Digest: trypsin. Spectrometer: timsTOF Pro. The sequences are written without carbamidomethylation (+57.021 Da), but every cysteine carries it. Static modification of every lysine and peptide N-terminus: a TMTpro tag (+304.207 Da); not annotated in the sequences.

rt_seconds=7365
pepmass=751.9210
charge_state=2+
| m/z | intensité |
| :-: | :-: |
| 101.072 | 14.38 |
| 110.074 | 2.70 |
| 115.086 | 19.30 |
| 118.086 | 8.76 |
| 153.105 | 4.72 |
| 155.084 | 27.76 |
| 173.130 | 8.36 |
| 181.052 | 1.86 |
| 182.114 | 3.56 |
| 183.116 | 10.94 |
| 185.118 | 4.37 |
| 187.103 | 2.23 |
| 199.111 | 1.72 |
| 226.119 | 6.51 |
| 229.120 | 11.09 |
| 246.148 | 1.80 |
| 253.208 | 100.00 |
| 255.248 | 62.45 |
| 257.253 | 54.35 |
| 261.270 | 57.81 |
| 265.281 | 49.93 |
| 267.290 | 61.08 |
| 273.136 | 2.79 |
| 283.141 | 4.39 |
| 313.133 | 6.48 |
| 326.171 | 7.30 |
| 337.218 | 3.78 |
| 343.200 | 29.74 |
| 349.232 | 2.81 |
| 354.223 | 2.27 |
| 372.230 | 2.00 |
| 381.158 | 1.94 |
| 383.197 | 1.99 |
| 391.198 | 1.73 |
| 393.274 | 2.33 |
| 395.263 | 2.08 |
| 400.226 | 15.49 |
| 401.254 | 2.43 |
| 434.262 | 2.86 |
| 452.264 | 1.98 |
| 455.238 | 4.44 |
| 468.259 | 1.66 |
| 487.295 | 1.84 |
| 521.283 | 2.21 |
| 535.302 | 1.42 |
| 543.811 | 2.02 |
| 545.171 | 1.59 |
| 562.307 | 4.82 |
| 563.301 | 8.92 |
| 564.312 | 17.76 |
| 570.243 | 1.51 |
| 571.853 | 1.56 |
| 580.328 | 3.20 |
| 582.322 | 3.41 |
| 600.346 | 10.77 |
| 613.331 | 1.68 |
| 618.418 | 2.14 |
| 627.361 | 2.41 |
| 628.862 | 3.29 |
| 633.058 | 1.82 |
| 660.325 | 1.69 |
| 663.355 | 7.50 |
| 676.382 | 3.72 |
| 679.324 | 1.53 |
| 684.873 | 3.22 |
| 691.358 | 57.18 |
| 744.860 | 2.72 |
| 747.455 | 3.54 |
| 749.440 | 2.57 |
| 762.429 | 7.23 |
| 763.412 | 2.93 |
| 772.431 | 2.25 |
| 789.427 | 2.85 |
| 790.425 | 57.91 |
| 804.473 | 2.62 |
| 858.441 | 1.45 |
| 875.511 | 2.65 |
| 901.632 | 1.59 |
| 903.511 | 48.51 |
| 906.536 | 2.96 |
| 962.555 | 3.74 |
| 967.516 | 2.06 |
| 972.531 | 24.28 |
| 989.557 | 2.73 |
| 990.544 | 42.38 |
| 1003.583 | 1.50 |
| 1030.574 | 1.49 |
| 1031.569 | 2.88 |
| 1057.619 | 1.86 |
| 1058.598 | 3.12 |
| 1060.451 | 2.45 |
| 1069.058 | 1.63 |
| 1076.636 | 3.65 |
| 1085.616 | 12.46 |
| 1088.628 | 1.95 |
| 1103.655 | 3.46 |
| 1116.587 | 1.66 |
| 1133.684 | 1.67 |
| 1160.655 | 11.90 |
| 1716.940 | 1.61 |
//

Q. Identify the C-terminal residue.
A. The residue is valine (V).

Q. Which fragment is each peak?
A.
101.072	immonium Q
118.086	y(1)
229.120	y(2)-NH3
246.148	y(2)
283.141	internal GPQ
326.171	y(3)-NH3
343.200	y(3)
383.197	y(4)-NH3
400.226	y(4)
434.262	b(1)
535.302	a(2)
563.301	b(2)
582.322	y(6)-H2O
600.346	y(6)
663.355	a(3)
691.358	b(3)
772.431	b(4)-H2O
790.425	b(4)
903.511	b(5)
962.555	a(6)
972.531	b(6)-H2O
990.544	b(6)
1085.616	b(7)-H2O
1160.655	b(8)

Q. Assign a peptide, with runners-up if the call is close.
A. EEQVISLGPQV, probability 0.99